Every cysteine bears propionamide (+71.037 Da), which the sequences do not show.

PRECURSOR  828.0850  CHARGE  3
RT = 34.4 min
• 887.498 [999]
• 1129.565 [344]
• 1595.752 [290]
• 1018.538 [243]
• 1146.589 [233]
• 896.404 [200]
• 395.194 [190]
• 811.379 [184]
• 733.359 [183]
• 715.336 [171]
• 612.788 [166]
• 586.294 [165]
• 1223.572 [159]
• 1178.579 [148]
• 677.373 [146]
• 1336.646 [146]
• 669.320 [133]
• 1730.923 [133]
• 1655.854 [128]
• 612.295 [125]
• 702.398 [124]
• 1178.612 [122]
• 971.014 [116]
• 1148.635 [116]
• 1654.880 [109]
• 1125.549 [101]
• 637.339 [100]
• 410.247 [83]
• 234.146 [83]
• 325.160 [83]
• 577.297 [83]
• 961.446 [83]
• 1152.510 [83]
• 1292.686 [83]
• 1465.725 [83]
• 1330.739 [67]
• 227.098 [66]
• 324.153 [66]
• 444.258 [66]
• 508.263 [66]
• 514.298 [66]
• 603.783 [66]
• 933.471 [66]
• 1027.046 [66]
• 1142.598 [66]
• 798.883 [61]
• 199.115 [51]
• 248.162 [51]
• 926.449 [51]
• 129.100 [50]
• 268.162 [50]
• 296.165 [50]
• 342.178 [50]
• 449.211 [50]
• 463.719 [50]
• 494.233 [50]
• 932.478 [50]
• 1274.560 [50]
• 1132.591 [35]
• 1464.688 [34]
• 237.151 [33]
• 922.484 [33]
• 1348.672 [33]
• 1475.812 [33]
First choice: RGSVADENPPEALQMPLAQLMSK - 90%
Formula: C105H176N30O35S2
Theoretical neutral mass: 2481.2356 Da
Precursor mass error: -1.0 ppm
Intensity explained: 53%
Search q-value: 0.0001
Protein's organism: Dicentrarchus labrax
Stretches of unproven order: R1-D6, N8-P9, P10-E11, P16-L17, A18-M21, S22-K23
Interpreted peaks: 234.146 = y2+; 324.153 = PPE internal; 395.194 = PPEA internal; 444.258 = y8++; 463.719 = b9++; 586.294 = b6+; 603.783 = b12-NH3++; 612.295 = b12++; 677.373 = y6+; 715.336 = b7+; 811.379 = b8-H2O+; 887.498 = y8+; 926.449 = b9+; 1018.538 = y9+; 1129.565 = y10-NH3+; 1146.589 = y10+; 1152.510 = b11+; 1223.572 = b12+; 1330.739 = y12+; 1336.646 = b13+; 1464.688 = b14+; 1595.752 = b15+

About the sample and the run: Derived from Dicentrarchus labrax. The study tests how high pressure processing (600 MPa, 25 °C, 5 min) affects the quality and shelf life of European sea bass fillets stored at 2 °C, compared with unprocessed control fillets. Label-free SWATH-MS proteomics was run on pooled myofibrillar and sarcoplasmic protein extracts from control and processed fillets after short-term and long-term storage. Conditions of this sample: run type: pooled QC. Proteolysis: trypsin. MS used: TripleTOF 5600.